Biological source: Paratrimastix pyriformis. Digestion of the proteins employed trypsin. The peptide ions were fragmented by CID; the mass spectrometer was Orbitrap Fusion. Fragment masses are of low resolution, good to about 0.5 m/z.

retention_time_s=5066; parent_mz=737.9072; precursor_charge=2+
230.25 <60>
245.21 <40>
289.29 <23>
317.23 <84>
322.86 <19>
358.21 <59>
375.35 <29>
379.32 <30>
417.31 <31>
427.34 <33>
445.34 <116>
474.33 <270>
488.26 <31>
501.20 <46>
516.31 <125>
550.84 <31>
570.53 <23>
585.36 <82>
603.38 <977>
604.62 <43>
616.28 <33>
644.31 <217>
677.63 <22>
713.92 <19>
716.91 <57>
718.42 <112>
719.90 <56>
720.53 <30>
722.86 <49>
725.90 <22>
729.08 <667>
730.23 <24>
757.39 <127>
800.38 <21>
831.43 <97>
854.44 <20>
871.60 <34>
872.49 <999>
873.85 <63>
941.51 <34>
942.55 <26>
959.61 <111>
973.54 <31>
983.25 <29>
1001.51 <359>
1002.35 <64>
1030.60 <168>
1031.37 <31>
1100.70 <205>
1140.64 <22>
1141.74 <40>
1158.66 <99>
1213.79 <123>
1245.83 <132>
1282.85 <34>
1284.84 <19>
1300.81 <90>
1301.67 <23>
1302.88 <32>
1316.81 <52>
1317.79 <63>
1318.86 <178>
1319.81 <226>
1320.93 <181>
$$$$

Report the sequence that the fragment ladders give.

The precursor appears at m/z 737.9072 with charge 2+; its neutral mass is 1473.800 Da.

y ladder as read from the C-terminus, with water plus a proton (19.018) as the base:
y? 375.35: +356.33 = a gap of unknown composition
y? 474.33: +98.98 = V
y? 603.38: +129.05 = E
y? 718.42: +115.04 = D
y? 831.43: +113.01 = L/I
y? 959.61: +128.18 = Q
y? 1030.60: +70.99 = A
y? 1158.66: +128.06 = Q
Interval from the last y ion to the full peptide (MH+): 316.15 = S with the terminal +229.16

Starting from a proton (1.007), the b series reads from the N-terminus:
b1 317.23: +316.22 = S with the terminal +229.16
b2 445.34: +128.11 = Q
b3 516.31: +70.97 = A
b4 644.31: +128.00 = Q
b5 757.39: +113.08 = L/I
b6 872.49: +115.10 = D
b7 1001.51: +129.02 = E
b8 1100.70: +99.19 = V
b9 1213.79: +113.09 = L/I
b10 1300.81: +87.02 = S
Delta mass, final b ion to full peptide (MH+ minus water): 155.99 = R

The spectrum is assigned to (tmt)-SQAQLDEVLSR, calculated mass 1473.799 Da. Note that the steps do not separate L from I.

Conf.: 99%
Identified fragments: 245.21 is y2-NH3, 289.29 is a1, 317.23 is b1, 358.21 is y3-NH3, 375.35 is y3, 417.31 is a2, 427.34 is b2-H2O, 445.34 is b2, 474.33 is y4, 488.26 is a3, 516.31 is b3, 585.36 is y5-H2O, 603.38 is y5, 644.31 is b4, 718.42 is y6, 729.08 is p-H2O^2, 757.39 is b5, 831.43 is y7, 854.44 is b6-H2O, 872.49 is b6, 941.51 is y8-H2O, 959.61 is y8, 973.54 is a7, 1001.51 is b7, 1002.35 is b7 isotope, 1030.60 is y9, 1100.70 is b8, 1140.64 is y10-H2O, 1158.66 is y10, 1213.79 is b9, 1282.85 is b10-H2O, 1300.81 is b10, 1301.67 is b10 isotope